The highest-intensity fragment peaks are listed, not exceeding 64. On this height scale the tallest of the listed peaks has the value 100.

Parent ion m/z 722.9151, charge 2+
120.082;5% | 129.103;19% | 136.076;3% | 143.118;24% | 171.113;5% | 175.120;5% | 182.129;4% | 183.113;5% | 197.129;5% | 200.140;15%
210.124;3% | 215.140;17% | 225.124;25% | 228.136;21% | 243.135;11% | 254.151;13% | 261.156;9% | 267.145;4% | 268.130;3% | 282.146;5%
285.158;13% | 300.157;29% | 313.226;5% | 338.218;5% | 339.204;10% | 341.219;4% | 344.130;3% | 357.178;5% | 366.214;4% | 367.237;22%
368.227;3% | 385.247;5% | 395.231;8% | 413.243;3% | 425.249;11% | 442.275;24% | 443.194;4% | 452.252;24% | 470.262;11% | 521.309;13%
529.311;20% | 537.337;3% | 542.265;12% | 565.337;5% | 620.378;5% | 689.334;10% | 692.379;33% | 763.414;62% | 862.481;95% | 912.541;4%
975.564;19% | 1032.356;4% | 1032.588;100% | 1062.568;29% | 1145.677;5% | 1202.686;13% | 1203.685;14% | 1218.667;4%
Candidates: {"ELGIGIVAYSPLGR": "99%"}
Modifications: none; Molecular formula: C66H109N17O19; Theoretical neutral mass: 1443.8086 Da; Error: +4.9 ppm; Bond coverage: 10 of 13; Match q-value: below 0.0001
Ions assigned:
y1 175.120
y4 442.275
y5 529.311
y6 692.379
y7 763.414
y8 862.481
y9 975.564
y10 1032.588
y11 1145.677
y12 1202.686
b2 243.135
b3 300.157
b4 413.243
b5 470.262
y4-NH3 425.249
b2-H2O 225.124
b3-H2O 282.146
b4-H2O 395.231
b5-H2O 452.252
b6-H2O 565.337
a2 215.140
a4 385.247
internal-LG-CO 143.118
internal-LG 171.113
internal-GIG 228.136
internal-LGIG 341.219
imm Y 136.076
y12 M+1 1203.685

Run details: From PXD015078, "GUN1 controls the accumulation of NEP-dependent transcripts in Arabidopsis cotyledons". Derived from Arabidopsis thaliana. Sample conditions: strain: Col-0; genotype: wild type; material: seedlings (cotyledons); treatment: none (no lincomycin); time: 6 days after sowing; extract: soluble protein fraction. Peptides were generated by digestion with trypsin. For these measurements the instrument was Q Exactive.